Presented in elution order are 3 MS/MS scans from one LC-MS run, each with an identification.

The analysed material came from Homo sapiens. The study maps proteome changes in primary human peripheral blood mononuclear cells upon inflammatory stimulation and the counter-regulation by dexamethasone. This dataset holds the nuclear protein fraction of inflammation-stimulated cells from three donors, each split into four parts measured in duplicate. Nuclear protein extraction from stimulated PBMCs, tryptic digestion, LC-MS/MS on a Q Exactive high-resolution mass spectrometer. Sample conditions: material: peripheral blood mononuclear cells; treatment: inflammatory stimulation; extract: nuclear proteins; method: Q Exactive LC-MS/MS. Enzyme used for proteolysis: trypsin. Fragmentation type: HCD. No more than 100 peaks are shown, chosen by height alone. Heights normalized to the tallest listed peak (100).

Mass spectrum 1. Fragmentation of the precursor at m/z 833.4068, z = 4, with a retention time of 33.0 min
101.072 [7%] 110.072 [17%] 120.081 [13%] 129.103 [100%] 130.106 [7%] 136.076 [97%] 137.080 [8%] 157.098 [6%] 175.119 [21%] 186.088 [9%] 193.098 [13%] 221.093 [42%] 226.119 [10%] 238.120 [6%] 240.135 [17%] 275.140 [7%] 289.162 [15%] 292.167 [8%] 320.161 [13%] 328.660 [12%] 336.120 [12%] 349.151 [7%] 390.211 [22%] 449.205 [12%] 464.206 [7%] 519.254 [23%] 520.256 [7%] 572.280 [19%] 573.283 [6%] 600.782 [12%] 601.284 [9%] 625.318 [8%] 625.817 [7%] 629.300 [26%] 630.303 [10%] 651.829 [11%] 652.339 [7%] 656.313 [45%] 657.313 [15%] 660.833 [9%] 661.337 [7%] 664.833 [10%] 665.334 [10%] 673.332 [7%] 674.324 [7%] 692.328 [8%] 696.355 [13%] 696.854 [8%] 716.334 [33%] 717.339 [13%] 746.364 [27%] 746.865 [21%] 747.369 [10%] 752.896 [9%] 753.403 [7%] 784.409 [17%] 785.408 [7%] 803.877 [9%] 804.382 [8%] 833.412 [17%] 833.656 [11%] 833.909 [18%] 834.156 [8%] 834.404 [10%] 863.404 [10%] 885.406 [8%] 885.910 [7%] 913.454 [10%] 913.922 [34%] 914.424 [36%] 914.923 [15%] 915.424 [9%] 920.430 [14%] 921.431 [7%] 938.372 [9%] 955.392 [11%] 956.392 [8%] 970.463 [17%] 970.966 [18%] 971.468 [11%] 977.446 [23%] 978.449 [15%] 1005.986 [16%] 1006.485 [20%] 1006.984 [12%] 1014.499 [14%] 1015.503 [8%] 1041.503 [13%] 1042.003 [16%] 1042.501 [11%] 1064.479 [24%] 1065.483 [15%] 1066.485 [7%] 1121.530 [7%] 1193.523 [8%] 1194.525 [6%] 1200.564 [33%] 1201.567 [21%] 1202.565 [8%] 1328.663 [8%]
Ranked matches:
1. YGVEKDKWDKAALGYDYKGETEKHESQR - firm, 99%
Modifications: none
Monoisotopic mass: 3329.5953 Da
Explained intensity: 76%
Precursor neutral mass: 3329.598 Da
Peak annotations: 129.10 = internal GV-28, 136.08 = imm Y, 656.31 = y5, 221.09 = b2, 914.42 = y15^2+i, 913.92 = y15^2, 1200.56 = y10, 746.36 = y12^2, 519.25 = y4, 390.21 = y3, 1201.57 = y10+i, 175.12 = y1, 746.87 = y12^2+i, 1006.49 = y17^2+i, 572.28 = y9^2, 833.91 = p^4+2i, 970.97 = y16^2+i, 833.41 = p^4, 784.41 = y6, 970.46 = y16^2, 110.07 = imm H, 1005.99 = y17^2, 1042.00 = y18^2+i, 914.92 = y15^2+2i, 657.31 = y5+i, 1014.50 = y8, 696.36 = b12^2, 320.16 = b3, 1041.50 = y18^2, 193.10 = a2, 336.12 = internal GYD, 449.21 = b4, 328.66 = y5^2, 600.78 = y10^2, 1006.98 = y17^2+2i, 971.47 = y16^2+2i, 833.66 = p^4+i, 651.83 = b11-18^2, 1042.50 = y18^2+2i, 665.33 = y11^2+i, 664.83 = y11^2, 747.37 = y12^2+2i, 913.45 = y7, 601.28 = y10^2+i, 915.42 = y15^2+3i, 660.83 = b11^2, 803.88 = y13^2, 752.90 = b13^2, 625.32 = b10^2, 692.33 = b6, 137.08 = imm Y+i, 696.85 = b12^2+i, 804.38 = y13^2+i, 885.41 = y14^2, 1202.57 = y10+2i, 834.16 = p^4+3i, 292.17 = a3, 1015.50 = y8+i, 1328.66 = y11, 1121.53 = b9, 101.07 = imm Q, 785.41 = y6+i, 661.34 = b11^2+i, 130.11 = internal GV-28+i, 520.26 = y4+i, 885.91 = y14^2+i, 753.40 = b13^2+i, 674.32 = b6-18, 625.82 = b10^2+i, 157.10 = internal GV
Looks chimeric with: QDHPSSM[Oxidation]GVYGQESGGFSGPGENR, 3+, precursor 832.69. Ions: 289.16 = y2, 629.30 = y6, 716.33 = y7, 863.40 = y8, 920.43 = y9, 955.39 = b9, 977.45 = y10, 1064.48 = y11, 1193.52 = y12

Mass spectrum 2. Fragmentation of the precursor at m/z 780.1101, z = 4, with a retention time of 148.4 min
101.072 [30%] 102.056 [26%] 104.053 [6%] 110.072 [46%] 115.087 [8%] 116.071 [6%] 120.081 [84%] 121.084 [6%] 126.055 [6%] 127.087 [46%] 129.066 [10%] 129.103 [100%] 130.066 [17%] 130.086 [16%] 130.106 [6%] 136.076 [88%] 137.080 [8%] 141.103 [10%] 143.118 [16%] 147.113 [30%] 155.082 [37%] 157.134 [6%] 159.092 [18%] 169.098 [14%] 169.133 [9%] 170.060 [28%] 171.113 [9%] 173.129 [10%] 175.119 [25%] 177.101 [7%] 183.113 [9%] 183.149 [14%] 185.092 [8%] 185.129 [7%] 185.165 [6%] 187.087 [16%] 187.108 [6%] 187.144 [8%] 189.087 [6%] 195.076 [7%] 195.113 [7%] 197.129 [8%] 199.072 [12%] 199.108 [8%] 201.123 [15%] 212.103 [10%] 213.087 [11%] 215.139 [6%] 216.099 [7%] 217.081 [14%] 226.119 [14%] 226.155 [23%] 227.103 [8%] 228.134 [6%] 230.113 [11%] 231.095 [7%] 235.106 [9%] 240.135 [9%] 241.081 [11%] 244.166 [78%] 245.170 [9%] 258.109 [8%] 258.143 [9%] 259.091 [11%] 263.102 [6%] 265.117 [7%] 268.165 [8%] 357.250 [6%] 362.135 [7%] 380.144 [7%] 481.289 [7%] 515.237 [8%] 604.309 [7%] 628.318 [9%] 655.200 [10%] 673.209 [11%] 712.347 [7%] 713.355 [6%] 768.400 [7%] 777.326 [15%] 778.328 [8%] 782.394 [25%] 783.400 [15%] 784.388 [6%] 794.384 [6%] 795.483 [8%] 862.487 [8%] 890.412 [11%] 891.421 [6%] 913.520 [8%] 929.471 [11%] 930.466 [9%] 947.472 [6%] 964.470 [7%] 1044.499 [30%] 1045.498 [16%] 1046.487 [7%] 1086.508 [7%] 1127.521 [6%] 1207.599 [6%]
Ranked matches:
1. GPLGRWDFDTQEEYSEYMNNKEALPK - firm, 99%
Modifications: none
Monoisotopic mass: 3116.4186 Da
Explained intensity: 54%
Precursor neutral mass: 3116.411 Da
Peak annotations: 129.10 = y1-18, 136.08 = imm Y, 120.08 = imm F, 244.17 = y2, 127.09 = a2, 155.08 = b2, 101.07 = imm Q, 147.11 = y1, 1044.50 = b9, 102.06 = imm E, 782.39 = b7, 226.16 = y2-18, 159.09 = imm W, 130.09 = y1-17, 1045.50 = b9+i, 783.40 = b7+i, 929.47 = b8, 930.47 = b8+i, 245.17 = y2+i, 268.17 = b3, 137.08 = imm Y+i, 515.24 = internal GRWD, 913.52 = y8, 362.14 = internal EYS-18, 712.35 = y12^2, 380.14 = internal EYS, 604.31 = y10^2, 481.29 = b5, 104.05 = imm M, 357.25 = y3, 1127.52 = b10-18, 121.08 = imm F+i, 1207.60 = y10, 130.11 = y1-18+i

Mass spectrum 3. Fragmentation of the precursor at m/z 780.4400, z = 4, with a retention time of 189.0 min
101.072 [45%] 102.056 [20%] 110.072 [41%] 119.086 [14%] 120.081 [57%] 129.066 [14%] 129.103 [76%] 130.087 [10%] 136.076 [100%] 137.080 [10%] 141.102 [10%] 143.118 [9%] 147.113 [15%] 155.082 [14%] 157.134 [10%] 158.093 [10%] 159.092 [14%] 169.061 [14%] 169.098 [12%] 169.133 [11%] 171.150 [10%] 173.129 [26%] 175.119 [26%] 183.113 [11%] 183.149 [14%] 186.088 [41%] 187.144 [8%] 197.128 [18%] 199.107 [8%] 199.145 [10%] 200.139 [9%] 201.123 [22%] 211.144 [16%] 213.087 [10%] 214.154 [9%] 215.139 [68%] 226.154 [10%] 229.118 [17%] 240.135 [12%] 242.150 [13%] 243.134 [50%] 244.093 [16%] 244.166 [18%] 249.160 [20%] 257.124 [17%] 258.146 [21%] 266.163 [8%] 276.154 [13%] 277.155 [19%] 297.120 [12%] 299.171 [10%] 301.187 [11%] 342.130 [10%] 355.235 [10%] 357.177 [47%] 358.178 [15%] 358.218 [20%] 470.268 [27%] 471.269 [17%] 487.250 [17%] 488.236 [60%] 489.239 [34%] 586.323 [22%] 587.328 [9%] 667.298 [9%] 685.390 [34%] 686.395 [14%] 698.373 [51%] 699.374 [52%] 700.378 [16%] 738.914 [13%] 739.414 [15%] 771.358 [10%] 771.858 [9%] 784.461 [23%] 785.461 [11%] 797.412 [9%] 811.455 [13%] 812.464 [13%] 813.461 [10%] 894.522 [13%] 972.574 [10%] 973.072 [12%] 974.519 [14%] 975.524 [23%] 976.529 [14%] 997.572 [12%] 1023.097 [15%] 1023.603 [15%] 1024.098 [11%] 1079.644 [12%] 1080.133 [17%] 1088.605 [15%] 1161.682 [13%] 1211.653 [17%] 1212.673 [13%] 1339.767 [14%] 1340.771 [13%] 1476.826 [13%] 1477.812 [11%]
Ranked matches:
1. IEANAGQLYLTGVVVLHKDVNVVVVEGGPK isolated at M+1 - good, 90%
Modifications: none
Monoisotopic mass: 3116.7234 Da
Explained intensity: 46%
Precursor neutral mass: 3117.731 Da (M+1 peak)
Peak annotations: 136.08 = imm Y, 129.10 = y1-18, 215.14 = a2, 243.13 = b2, 101.07 = imm Q, 110.07 = imm H, 685.39 = y7, 784.46 = y8, 586.32 = y6, 258.15 = internal TGV, 102.06 = imm E, 244.17 = y2, 1211.65 = y12, 257.12 = internal ANA, 487.25 = y5, 244.09 = internal EGG, 147.11 = y1, 1023.10 = y20^2, 739.41 = y14^2+i, 1023.60 = y20^2+i, 1339.77 = y13, 686.40 = y7+i, 1476.83 = y14, 738.91 = y14^2, 1340.77 = y13+i, 894.52 = y17^2, 240.14 = internal TGV-18, 973.07 = y19^2+i, 997.57 = y10, 1079.64 = y21^2, 301.19 = y3, 1024.10 = y20^2+2i, 785.46 = y8+i, 299.17 = internal GQL, 972.57 = y19^2, 226.15 = y2-18, 130.09 = y1-17, 137.08 = imm Y+i, 355.24 = internal GVVV, 797.41 = b8, 587.33 = y6+i, 667.30 = b7-17